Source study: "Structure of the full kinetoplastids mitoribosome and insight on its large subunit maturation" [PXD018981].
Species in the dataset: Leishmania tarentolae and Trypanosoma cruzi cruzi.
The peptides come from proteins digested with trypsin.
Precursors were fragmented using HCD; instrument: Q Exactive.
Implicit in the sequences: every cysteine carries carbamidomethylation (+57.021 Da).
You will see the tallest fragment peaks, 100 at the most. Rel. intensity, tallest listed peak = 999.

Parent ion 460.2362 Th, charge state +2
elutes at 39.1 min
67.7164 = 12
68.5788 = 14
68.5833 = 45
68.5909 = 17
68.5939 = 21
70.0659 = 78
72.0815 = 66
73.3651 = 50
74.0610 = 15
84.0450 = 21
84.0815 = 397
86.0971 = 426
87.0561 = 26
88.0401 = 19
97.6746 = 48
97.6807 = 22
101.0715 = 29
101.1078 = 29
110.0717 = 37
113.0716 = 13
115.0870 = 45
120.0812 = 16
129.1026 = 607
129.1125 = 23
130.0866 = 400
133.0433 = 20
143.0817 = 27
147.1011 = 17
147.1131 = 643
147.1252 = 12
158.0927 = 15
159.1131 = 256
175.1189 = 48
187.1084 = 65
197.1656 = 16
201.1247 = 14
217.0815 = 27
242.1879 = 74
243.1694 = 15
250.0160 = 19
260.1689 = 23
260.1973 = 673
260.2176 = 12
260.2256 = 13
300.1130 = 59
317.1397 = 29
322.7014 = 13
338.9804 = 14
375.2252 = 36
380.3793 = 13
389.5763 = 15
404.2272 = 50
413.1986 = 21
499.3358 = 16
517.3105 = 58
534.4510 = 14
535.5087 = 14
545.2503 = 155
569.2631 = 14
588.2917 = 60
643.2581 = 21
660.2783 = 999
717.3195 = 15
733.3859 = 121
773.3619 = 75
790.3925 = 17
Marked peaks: y1+ (147.1131) | y2+ (260.1973) | y3+ (375.2252) | b2+ (317.1397) | b4+ (545.2503) | b5+ (660.2783) | b6+ (773.3619) | y1-H2O+ (129.1026) | y1-NH3+ (130.0866) | y2-H2O+ (242.1879) | y2-NH3+ (243.1694) | b2-NH3+ (300.1130) | b3-NH3+ (413.1986) | b5-NH3+ (643.2581) | a1+ (133.0433) | imm K-NH3 (84.0815) | imm L/I (86.0971) | imm D (88.0401) | imm K (101.1078) | imm R (129.1125)
Peptide: CRLDDLK
Assignment confidence: probable
Formula: C37H66N12O13S
Theoretical neutral mass: 918.4593 Da
Matched intensity: 75%
Bond coverage: 4 of 6
Order not fixed by the main ion series: C1-R2, L3-D4